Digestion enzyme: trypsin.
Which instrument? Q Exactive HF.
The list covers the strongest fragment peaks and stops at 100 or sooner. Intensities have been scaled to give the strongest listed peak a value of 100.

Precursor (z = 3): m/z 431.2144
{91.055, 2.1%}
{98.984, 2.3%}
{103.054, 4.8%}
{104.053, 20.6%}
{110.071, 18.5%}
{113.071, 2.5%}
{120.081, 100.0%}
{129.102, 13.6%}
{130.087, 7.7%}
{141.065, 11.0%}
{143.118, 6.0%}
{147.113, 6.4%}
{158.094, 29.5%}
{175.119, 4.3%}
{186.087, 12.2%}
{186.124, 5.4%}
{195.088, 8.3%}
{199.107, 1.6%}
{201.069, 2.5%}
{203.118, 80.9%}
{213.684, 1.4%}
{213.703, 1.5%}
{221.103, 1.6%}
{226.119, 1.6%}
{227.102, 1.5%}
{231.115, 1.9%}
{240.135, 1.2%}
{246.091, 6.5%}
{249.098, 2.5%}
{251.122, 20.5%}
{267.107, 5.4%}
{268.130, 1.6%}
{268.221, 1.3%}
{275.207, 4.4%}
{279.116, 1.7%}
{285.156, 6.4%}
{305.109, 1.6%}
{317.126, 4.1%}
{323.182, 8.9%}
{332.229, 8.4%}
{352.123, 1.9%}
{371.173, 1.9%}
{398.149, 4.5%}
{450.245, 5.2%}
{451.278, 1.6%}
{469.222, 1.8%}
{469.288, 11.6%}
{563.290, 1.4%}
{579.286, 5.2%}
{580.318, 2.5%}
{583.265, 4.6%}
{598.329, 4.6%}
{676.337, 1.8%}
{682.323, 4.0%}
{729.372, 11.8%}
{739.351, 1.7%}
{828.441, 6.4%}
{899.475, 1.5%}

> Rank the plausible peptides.
FMNAVMEHGKK
Probability correct: 0.99

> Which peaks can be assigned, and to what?
104.053,immonium M
110.071,immonium H
120.081,immonium F
129.102,y1-H2O
130.087,y1-NH3
147.113,y1
158.094,NA-CO internal
186.087,NA internal
186.124,GK internal
195.088,HG internal
231.115,VM internal
246.091,MN internal
249.098,EH-H2O internal
251.122,a2
267.107,EH internal
275.207,y2
279.116,b2
285.156,NAV internal
317.126,MNA internal
323.182,HGK internal
332.229,y3
398.149,MEH internal
450.245,y8++
451.278,y4-H2O
469.288,y4
580.318,y5-H2O
598.329,y5
729.372,y6
828.441,y7
899.475,y8